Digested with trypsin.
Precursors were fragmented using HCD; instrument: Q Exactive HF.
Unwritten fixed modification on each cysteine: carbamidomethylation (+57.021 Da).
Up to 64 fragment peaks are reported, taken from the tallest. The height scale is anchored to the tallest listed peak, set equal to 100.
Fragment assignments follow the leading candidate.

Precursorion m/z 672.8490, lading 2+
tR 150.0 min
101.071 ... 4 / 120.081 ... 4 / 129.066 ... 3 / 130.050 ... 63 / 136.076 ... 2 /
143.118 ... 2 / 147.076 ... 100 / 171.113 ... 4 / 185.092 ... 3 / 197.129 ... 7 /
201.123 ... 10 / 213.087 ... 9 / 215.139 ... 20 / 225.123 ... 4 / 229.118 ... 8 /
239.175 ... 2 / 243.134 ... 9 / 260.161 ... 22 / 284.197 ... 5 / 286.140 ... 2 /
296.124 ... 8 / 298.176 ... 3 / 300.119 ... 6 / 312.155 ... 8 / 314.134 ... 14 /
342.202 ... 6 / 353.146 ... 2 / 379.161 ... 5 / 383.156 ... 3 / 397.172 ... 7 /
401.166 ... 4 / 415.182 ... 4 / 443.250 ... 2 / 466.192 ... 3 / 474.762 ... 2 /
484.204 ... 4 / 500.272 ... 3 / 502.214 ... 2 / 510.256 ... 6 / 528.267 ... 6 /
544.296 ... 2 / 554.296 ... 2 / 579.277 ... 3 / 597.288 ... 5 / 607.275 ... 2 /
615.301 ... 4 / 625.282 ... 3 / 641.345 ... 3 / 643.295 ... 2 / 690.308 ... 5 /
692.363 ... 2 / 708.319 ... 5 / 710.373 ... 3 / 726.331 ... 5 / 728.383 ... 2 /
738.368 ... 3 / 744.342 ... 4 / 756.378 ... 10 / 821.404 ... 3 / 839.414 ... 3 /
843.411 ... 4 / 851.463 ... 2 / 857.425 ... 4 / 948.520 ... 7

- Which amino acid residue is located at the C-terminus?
  Glutamine, Q.

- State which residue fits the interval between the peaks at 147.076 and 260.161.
  A difference of 113.085 is observed; it matches leucine or isoleucine (L/I), residue mass 113.084.

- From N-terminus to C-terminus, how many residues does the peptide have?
  Its length is 12 residues.

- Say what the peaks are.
  147.076 y1, 260.161 y2, 243.134 b2, 643.295 b6, 744.342 b7, 857.425 b8, 129.066 y1-H2O, 130.050 y1-NH3, 225.123 b2-H2O, 312.155 b3-H2O, 625.282 b6-H2O, 726.331 b7-H2O, 839.414 b8-H2O, 215.139 a2, 615.301 a6, 185.092 internal SP, 201.123 internal IS, 213.087 internal PD, 229.118 internal LD, 296.124 internal PDT-H2O, 298.176 internal ISP, 300.119 internal SPD, 314.134 internal PDT, 342.202 internal LLD, 401.166 internal SPDT, 415.182 internal PDTT, 443.250 internal TLLD, 528.267 internal PDTTL, 101.071 Imm-Q

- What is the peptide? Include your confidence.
  EISPDTTLLDLQ (confidence 0.98)

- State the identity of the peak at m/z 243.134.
  m/z 243.134 = b2; the first 2 residues (EI), charge 1+.